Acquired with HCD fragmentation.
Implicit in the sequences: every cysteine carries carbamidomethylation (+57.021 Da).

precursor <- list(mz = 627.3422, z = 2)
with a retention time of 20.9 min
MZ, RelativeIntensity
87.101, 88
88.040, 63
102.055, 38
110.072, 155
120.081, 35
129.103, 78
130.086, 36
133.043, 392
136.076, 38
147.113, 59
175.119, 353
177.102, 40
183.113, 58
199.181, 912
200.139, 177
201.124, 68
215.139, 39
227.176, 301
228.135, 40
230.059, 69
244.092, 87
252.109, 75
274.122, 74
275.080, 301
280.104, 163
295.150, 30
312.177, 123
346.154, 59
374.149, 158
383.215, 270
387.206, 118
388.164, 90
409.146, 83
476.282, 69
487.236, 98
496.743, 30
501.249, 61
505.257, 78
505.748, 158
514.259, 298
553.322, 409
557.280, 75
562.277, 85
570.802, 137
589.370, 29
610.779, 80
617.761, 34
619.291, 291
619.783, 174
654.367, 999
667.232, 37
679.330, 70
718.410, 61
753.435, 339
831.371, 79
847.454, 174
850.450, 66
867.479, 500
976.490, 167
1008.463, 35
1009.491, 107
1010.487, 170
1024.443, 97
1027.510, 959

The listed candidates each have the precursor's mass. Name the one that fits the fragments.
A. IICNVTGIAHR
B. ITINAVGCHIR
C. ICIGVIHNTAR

Choice A (IICNVTGIAHR).

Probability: 99%
Peak annotations:
mz,ion
110.072,immonium H
133.043,immonium C(cam)
175.119,y1
183.113,VT-H2O internal
199.181,a2
201.124,VT internal
227.176,b2
274.122,IC internal
275.080,CN internal
295.150,y2-NH3
312.177,y2
374.149,CNV internal
383.215,y3
387.206,b3
388.164,ICN internal
487.236,ICNV internal
501.249,b4
505.257,y9-H2O++
505.748,y9-NH3++
514.259,y9++
553.322,y5
570.802,y10++
654.367,y6
753.435,y7
850.450,y8-NH3
867.479,y8
1009.491,y9-H2O
1010.487,y9-NH3
1027.510,y9